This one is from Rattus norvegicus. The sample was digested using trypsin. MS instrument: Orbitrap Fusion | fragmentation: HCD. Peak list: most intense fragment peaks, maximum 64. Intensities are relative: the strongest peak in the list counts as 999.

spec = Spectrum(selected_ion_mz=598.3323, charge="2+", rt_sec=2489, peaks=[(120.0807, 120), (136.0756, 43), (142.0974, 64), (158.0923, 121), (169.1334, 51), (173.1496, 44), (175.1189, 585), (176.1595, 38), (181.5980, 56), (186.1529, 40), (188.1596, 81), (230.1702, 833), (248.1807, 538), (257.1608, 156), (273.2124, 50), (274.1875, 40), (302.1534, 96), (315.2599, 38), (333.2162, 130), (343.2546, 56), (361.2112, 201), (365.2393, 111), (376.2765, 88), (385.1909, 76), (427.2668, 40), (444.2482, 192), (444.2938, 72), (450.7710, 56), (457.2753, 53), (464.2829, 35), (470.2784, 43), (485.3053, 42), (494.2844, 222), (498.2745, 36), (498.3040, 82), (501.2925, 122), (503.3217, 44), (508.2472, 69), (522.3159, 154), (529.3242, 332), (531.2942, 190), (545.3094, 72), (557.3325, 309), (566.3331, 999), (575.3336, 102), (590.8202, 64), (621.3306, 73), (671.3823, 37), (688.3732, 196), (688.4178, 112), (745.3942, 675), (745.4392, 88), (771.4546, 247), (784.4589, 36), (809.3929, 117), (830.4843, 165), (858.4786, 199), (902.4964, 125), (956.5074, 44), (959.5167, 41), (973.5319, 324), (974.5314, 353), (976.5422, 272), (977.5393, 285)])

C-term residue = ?
It is arginine (R).

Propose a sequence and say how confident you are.
(tmt)-MM(ox)LMGLVR
Confidence in the match: confident, 98%

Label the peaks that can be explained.
175.1189,y1
274.1875,y2
444.2938,y4
575.3336,y5
688.4178,y6
361.2112,b1
508.2472,b2
621.3306,b3
809.3929,b5
158.0923,y1-NH3
257.1608,y2-NH3
427.2668,y4-NH3
771.4546,y7-CH4SO
444.2482,b2-CH4SO
557.3325,b3-CH4SO
688.3732,b4-CH4SO
745.3942,b5-CH4SO
858.4786,b6-CH4SO
333.2162,a1
566.3331,parent-CH4SO++
230.1702,whole tag

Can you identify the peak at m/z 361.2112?
The signal at m/z 361.2112 corresponds to b1, namely the first residue (M), charge 1+.

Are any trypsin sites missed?
None were missed.

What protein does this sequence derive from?
Peroxiredoxin-like 2A (Prxl2a, Q6AXX6), residues 148 to 155 (shared; other genes: 1).